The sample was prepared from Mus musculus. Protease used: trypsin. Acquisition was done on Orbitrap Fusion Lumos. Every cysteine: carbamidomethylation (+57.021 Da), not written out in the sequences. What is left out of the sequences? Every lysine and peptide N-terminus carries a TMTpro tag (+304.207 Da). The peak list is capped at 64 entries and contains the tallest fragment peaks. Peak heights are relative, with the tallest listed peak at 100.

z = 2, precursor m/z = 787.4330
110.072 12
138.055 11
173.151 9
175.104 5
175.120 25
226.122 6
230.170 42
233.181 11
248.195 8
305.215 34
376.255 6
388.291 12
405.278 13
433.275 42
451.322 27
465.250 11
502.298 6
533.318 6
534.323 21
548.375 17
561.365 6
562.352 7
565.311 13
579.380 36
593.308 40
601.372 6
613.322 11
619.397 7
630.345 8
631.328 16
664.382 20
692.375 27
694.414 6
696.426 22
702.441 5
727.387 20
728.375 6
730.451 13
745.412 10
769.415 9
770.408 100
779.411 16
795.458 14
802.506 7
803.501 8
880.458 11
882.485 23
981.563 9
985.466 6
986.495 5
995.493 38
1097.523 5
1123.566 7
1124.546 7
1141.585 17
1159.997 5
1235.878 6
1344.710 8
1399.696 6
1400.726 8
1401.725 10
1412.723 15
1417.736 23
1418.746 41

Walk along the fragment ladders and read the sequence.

Precursor record: m/z 787.4330 | charge 2+ | neutral mass 1572.851 Da.

y-ion ladder, read starting at the C-terminus, from H2O plus a proton (19.018):
y1 451.322: +432.304 = K(+304.21)
y2 579.380: +128.058 = Q
y3 694.414: +115.034 = D
y4 795.458: +101.044 = T
y5 882.485: +87.027 = S
y6 981.563: +99.078 = V
y7 1141.585: +160.022 = C(+57.02)
From the final y ion to the full peptide (MH+): 432.27 = Q with the terminal +304.21

We read the b series from the N-terminus, starting from a proton (1.007):
b1 433.275: +432.268 = Q with the terminal +304.21
b2 593.308: +160.033 = C(+57.02)
b3 692.375: +99.067 = V
b4 779.411: +87.036 = S
b5 880.458: +101.047 = T
b6 995.493: +115.035 = D
Step from the last b ion to MH+ less water: 560.36 = perhaps K(+304.21) + Q (order unknown)

For the matched peptide, QCVSTDQK, the calculated mass is 1572.843 Da.

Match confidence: very high, 99%
Interpreted peaks: 451.322 y_1 | 579.380 y_2 | 694.414 y_3 | 795.458 y_4 | 882.485 y_5 | 981.563 y_6 | 1141.585 y_7 | 433.275 b_1 | 593.308 b_2 | 692.375 b_3 | 779.411 b_4 | 880.458 b_5 | 995.493 b_6 | 562.352 y_2-17 | 1123.566 y_7-18 | 405.278 a_1 | 565.311 a_2 | 664.382 a_3 | 305.215 cleaved tag